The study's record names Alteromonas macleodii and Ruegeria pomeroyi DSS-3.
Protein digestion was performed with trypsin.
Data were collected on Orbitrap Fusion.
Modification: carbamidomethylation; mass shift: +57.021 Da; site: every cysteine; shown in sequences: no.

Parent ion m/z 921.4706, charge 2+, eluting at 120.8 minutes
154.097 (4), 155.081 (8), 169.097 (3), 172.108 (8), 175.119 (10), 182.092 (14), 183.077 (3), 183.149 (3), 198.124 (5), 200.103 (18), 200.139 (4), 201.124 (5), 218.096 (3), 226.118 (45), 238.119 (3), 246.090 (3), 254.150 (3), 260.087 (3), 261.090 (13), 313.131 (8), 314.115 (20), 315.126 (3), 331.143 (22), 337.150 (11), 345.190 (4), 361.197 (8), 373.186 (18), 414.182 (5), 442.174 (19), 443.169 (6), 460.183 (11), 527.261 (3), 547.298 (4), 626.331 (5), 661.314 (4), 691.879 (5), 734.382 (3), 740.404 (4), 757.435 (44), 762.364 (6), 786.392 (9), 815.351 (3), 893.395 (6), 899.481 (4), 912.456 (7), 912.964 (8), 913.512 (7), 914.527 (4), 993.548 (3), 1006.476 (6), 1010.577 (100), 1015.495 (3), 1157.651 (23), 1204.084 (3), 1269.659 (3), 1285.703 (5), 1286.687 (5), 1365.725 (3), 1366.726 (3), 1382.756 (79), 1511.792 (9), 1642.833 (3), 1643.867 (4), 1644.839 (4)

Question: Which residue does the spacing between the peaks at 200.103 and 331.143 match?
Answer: That is a gap of 131.040, so it matches methionine (M) (residue mass 131.040).

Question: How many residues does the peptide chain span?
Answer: It contains 16 residues.

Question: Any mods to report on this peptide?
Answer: No, there is none to report.

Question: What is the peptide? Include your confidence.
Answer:
  QAMEPQFPGVPLSVWR (confident, 99%)

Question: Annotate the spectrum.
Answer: y(1) (175.119), y(2) (361.197), y(4) (547.298), y(6) (757.435), y(9) (1010.577), y(10) (1157.651), y(11) (1285.703), y(12) (1382.756), y(12)²⁺ (691.879), y(13) (1511.792), y(14) (1642.833), b(2) (200.103), b(3) (331.143), b(4) (460.183), y(6)-NH3 (740.404), y(9)-NH3 (993.548), y(12)-NH3 (1365.725), b(2)-H2O (182.092), b(2)-NH3 (183.077), b(3)-H2O (313.131), b(3)-NH3 (314.115), b(4)-H2O (442.174), a(2) (172.108), precursor-NH3²⁺ (912.964), int. PG (155.081), int. PQ-CO (198.124), int. LS (201.124), int. PQ (226.118), int. PGV (254.150), int. ME (261.090), int. PQF (373.186), int. PQFPG (527.261), int. PQFPGV (626.331), y(12)-NH3 13C (1366.726)

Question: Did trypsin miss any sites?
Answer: The peptide contains none.

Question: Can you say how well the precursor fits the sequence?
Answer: The theoretical value, m/z 921.4720, yields a relative error of -1.5 ppm.

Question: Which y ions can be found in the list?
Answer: y1, y2, y4, y6, y9, y10, y11, y12, y13 and y14.